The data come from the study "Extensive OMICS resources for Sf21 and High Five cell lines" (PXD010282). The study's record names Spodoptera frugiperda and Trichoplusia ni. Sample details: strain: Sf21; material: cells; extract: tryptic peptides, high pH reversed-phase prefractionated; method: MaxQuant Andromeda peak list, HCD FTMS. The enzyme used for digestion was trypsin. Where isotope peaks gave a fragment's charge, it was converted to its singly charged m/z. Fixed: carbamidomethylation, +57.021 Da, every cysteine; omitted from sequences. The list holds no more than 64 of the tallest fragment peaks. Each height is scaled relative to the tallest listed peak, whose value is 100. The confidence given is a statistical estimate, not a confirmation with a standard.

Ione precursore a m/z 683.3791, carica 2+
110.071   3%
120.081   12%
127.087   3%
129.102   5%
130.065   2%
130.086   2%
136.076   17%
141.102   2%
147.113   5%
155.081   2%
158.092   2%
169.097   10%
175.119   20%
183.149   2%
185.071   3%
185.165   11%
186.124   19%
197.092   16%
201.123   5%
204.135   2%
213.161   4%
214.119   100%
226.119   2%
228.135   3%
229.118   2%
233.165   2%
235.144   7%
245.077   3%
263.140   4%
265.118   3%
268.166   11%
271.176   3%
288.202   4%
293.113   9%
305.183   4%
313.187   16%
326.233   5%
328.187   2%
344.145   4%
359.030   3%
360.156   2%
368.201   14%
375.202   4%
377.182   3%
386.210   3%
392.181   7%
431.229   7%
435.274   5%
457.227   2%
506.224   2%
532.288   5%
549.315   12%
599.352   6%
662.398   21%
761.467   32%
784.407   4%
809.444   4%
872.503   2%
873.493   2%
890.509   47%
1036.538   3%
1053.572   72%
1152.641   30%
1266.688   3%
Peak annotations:
120.081 → imm F
136.076 → imm Y
158.092 → y1-NH3
175.119 → y1
185.165 → internal VL-CO
186.124 → a2
197.092 → b2-NH3
201.123 → internal EV-CO
213.161 → internal VL
214.119 → b2
228.135 → internal LN
229.118 → internal EV
235.144 → internal VY-CO
263.140 → internal VY
265.118 → internal YE-CO
271.176 → y2-NH3
288.202 → y2
293.113 → internal YE
313.187 → b3
375.202 → internal LNF
377.182 → internal NVY
392.181 → internal VYE
435.274 → y3
506.224 → internal NVYE
532.288 → y4-NH3
549.315 → y4
662.398 → y5
761.467 → y6
872.503 → y7-H2O
890.509 → y7
1036.538 → y8-NH3
1053.572 → y8
1152.641 → y9
1266.688 → y10
Putative peptide: VNVYEVLNFIR, 99%
Modified residues: none
Chemical formula: C64H100N16O17
Matched intensity: 81%
Bond coverage: 10 of 10
Order taken from the database: none